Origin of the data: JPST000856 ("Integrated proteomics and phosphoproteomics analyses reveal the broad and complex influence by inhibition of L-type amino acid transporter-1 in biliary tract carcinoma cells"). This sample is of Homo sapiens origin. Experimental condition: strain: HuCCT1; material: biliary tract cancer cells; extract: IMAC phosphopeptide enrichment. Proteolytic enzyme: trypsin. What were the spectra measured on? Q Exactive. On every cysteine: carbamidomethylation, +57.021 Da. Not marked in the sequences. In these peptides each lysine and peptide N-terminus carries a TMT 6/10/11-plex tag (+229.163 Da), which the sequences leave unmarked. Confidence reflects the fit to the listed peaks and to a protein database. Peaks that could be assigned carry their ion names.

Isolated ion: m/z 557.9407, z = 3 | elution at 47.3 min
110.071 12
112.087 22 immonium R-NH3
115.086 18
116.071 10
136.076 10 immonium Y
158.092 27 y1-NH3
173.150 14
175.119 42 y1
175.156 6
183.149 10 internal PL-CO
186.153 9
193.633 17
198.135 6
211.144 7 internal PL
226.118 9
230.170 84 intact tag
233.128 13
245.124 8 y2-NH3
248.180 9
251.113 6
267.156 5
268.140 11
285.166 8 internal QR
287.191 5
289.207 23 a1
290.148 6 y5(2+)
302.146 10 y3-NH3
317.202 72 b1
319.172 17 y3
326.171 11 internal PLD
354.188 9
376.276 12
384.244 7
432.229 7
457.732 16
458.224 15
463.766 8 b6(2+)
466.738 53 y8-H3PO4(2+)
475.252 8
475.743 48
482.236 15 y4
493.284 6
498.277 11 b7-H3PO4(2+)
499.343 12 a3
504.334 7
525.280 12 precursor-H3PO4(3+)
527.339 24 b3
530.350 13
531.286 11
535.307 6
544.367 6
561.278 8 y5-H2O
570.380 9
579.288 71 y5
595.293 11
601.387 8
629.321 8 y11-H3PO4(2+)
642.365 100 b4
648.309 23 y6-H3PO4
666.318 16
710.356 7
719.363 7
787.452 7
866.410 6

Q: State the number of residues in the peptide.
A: 12 residues in total.

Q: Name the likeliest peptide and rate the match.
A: SPLDQRS[Phospho]PYGSR - 0.99

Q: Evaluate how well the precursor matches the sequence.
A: Computed m/z 557.9400, giving +1.3 ppm error.

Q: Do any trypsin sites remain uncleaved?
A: Missed after R6; count 1.

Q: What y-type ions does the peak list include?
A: y1, y3, y4 and y5.

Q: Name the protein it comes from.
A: Chromodomain-helicase-DNA-binding protein 1 (CHD1, O14646), residues 1677 to 1688.